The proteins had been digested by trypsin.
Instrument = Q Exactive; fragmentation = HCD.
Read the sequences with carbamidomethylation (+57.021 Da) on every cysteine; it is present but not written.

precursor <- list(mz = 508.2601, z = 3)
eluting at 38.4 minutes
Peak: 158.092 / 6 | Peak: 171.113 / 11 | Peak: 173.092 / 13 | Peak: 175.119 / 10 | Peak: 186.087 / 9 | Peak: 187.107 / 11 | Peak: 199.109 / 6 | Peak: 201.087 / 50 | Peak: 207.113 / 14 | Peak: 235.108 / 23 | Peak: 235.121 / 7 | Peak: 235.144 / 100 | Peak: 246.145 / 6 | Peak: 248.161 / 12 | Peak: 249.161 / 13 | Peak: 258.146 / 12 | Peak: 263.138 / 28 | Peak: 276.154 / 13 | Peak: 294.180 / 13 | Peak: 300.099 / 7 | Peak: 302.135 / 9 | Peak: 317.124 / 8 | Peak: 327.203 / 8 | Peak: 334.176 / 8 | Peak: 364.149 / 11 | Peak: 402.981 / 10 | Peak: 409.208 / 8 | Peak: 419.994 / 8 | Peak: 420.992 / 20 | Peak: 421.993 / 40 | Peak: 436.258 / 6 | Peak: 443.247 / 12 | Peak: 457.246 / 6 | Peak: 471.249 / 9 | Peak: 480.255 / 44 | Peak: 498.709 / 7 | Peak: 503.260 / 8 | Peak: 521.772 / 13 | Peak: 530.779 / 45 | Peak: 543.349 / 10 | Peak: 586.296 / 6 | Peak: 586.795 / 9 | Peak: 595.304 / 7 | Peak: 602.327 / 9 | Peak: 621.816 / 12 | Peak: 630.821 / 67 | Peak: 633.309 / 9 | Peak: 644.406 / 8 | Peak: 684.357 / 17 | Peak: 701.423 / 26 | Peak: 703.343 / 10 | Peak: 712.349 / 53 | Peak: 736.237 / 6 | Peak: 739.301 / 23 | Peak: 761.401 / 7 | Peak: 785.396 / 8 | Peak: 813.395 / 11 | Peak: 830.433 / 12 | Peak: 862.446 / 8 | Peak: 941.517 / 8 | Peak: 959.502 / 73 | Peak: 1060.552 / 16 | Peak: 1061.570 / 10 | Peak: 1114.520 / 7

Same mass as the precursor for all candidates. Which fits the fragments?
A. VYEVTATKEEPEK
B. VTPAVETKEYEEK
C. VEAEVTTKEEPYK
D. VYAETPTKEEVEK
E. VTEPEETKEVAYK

D = VYAETPTKEEVEK. The counts of b and y ions that match are 5 for A, 2 for B, 1 for C, 13 for D and 1 for E.

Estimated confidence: very high
Fragment annotation: 276.15 is y2 +EK | 633.31 is y5 +EEV | 761.40 is y6 +K | 862.45 is y7 +T | 959.50 is y8 +P | 480.26 is y8++ | 1060.55 is y9 +T | 530.78 is y9++ | 595.30 is y10++ +E | 630.82 is y11++ +A | 712.35 is y12++ +Y | 263.14 is b2 +VY | 334.18 is b3 +A | 258.15 is y2-H2O | 471.25 is y8-H2O++ | 521.77 is y9-H2O++ | 586.30 is y10-H2O++ | 586.80 is y10-NH3++ | 621.82 is y11-H2O++ | 703.34 is y12-H2O++ | 235.14 is a2 | 171.11 is int(TP-CO) | 173.09 is int(AE-CO) | 199.11 is int(TP) | 201.09 is int(AE) | 207.11 is int(YA-CO) | 235.11 is int(YA) | 302.14 is int(AET) | 327.20 is int(PTK) | 364.15 is int(YAE) | 684.36 is int(PTKEEV)